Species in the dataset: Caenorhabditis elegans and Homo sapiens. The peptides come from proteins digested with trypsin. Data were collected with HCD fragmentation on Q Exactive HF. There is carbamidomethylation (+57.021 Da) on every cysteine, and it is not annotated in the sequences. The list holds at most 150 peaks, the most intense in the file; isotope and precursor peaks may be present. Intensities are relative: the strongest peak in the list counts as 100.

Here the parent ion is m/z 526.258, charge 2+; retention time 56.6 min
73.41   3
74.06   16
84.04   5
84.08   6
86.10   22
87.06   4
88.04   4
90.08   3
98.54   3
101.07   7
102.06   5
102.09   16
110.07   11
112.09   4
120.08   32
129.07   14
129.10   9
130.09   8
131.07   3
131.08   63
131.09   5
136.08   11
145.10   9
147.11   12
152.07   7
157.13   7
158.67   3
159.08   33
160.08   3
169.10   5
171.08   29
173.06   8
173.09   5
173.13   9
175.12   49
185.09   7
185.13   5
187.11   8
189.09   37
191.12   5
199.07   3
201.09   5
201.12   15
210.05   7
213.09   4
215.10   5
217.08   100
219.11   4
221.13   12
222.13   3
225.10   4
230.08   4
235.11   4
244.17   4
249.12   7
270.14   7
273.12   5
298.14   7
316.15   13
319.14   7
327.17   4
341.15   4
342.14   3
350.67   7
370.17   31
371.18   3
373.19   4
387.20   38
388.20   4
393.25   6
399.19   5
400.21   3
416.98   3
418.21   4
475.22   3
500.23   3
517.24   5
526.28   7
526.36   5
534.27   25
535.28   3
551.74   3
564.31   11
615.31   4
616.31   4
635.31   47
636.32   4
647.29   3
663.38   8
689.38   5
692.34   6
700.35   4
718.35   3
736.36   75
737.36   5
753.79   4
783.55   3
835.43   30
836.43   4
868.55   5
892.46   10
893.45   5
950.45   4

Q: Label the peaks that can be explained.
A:
- 175.12: y1 +R
- 387.20: y3 +PD
- 534.27: y4 +F
- 635.31: y5 +T
- 736.36: y6 +T
- 835.43: y7 +V
- 217.08: b2 +TD
- 316.15: b3 +V
- 273.12: y2-NH3
- 370.17: y3-NH3
- 718.35: y6-H2O
- 199.07: b2-H2O
- 298.14: b3-H2O
- 399.19: b4-H2O
- 500.23: b5-H2O
- 74.06: a1
- 189.09: a2
- 173.13: internal VT-CO
- 185.09: internal PD-CO
- 187.11: internal DV-CO
- 201.12: internal VT
- 213.09: internal PD
- 215.10: internal DV
- 221.13: internal TF-CO
- 249.12: internal TF
- 88.04: imm D
- 112.09: imm R-NH3
- 120.08: imm F
- 222.13: internal TF-CO+i
- 371.18: y3-NH3+i
- 388.20: y3+i
- 636.32: y5+i
- 737.36: y6+i
- 836.43: y7+i

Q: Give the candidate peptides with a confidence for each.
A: TDVTTFPDR
How sure: firm, 99%
Alternatives: -

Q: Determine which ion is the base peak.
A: Identity of m/z 217.08: b2 - the first 2 residues (TD), charge 1+.

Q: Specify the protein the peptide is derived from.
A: Peptidase_M13_N domain-containing protein (nep-17, O45569, Caenorhabditis elegans), residues 216 to 224.

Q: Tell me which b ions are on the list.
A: b2 and b3.